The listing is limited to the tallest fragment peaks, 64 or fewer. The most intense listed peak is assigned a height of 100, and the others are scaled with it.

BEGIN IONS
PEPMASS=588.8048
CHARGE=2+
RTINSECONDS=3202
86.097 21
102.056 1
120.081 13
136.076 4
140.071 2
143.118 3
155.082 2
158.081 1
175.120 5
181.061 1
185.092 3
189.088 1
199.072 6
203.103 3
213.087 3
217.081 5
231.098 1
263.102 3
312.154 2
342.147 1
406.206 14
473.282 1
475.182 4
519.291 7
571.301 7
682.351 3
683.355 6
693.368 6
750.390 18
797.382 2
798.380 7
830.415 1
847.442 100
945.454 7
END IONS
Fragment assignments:
| m/z | ion |
|---|---|
| 175.12 | y1 +R |
| 473.28 | y4 +NAL |
| 693.37 | y6 +GY |
| 750.39 | y7 +G |
| 847.44 | y8 +P |
| 217.08 | b2 +ES |
| 830.42 | y8-NH3 |
| 199.07 | b2-H2O |
| 312.15 | b3-H2O |
| 102.06 | a1 |
| 189.09 | a2 |
| 155.08 | internal-PG |
| 86.10 | imm L/I |
| 136.08 | imm Y |
Suggested sequence: ESIPGGYNALR
Estimated probability: 99%
Competing matches: none
Calculated mass: 1175.5935 Da
Error: +1.3 ppm
Share of listed intensity explained: 66%
Cleavages seen: 6 of 10
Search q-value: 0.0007
Probably mixed in: ETFDYIGSSR/2 at m/z 587.77, with b2 231.10, y4 406.21, y5 519.29, y6 682.35, y7 797.38

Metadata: The sample comes from Homo sapiens. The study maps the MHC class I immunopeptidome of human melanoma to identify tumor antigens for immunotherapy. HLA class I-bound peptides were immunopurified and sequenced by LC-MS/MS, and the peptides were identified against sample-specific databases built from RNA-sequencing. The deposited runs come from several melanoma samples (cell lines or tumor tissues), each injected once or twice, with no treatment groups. The sample: extract: MHC class I immunoprecipitated peptides. Protease: none. Spectra were acquired on orbitrap.